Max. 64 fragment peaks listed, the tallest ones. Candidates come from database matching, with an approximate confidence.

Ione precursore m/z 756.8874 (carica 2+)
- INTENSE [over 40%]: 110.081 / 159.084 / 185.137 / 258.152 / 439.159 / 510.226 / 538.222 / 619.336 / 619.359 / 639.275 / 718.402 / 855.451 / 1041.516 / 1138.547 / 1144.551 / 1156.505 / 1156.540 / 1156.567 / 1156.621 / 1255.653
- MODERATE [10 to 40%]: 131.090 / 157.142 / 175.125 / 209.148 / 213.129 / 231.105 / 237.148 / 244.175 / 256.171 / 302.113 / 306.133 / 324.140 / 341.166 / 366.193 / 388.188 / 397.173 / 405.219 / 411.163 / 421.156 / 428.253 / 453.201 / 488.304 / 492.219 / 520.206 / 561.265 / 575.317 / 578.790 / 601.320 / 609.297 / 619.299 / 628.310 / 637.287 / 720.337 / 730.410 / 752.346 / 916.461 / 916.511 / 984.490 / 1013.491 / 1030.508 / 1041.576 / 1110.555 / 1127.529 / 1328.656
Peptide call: SAVVN(deam)GEHVTITER
Match probability: 70%
Precursor neutral mass: 1511.760 Da
Peak annotations: 388.188 -> y3-17; 578.790 -> y10^2; 601.320 -> y5-18; 619.299 -> y11-18^2; 619.336 -> y5; 628.310 -> y11^2; 718.402 -> y6; 855.451 -> y7; 984.490 -> y8; 1041.516 -> y9; 1138.547 -> y10-18; 1156.567 -> y10

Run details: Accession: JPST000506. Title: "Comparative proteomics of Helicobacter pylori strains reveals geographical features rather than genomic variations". Sample conditions: organism: Helicobacter pylori. Cleavage enzyme: trypsin.